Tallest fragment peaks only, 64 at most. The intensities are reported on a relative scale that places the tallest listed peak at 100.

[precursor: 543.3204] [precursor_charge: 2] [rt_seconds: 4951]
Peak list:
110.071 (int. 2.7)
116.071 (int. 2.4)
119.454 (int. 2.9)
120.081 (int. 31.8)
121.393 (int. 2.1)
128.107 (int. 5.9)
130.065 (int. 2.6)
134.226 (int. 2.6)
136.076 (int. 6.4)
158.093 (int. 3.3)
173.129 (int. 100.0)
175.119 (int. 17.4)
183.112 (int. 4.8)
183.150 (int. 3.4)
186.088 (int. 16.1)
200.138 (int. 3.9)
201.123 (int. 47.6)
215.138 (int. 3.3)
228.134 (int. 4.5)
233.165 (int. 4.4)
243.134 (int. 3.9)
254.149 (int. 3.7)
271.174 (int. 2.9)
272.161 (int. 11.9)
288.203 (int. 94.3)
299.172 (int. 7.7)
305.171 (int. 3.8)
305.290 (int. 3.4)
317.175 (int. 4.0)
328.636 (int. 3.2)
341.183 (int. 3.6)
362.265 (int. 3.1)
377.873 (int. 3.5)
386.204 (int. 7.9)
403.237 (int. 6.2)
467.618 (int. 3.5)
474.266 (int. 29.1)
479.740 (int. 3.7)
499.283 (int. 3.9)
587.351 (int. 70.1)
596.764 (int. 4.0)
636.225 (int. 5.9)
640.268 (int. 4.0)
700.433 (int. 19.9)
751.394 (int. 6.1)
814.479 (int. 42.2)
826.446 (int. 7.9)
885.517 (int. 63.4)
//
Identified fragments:
m/z 173.129: a2
m/z 288.203: y2
m/z 587.351: y5
m/z 885.517: y8
m/z 201.123: b2
m/z 814.479: y7
m/z 474.266: y4
m/z 700.433: y6
m/z 175.119: y1
m/z 186.088: internal-AN
m/z 272.161: b3
m/z 386.204: b4
m/z 299.172: internal-LAN
m/z 183.112: b2-H2O
m/z 228.134: internal-NI
m/z 200.138: internal-NI-CO
m/z 499.283: b5
m/z 254.149: b3-H2O
m/z 158.093: y1-NH3
m/z 271.174: y2-NH3
Candidates:
* SLANILADLR (prob. 0.99)
Precursor mass error: +2.0 ppm
Matched intensity: 80%
Bonds covered: 7 of 9
Protein: AT21479p (ND-24L, Q9VVF0)
Location: 181-190
Neutral mass: 1084.626 Da

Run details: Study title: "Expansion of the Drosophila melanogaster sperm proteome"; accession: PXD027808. The sample derives from Drosophila melanogaster. The sample: strain: w1118; material: sperm from seminal vesicles; time: 7 days old; medium: cornmeal medium. Protease used: trypsin. The data come from Q Exactive.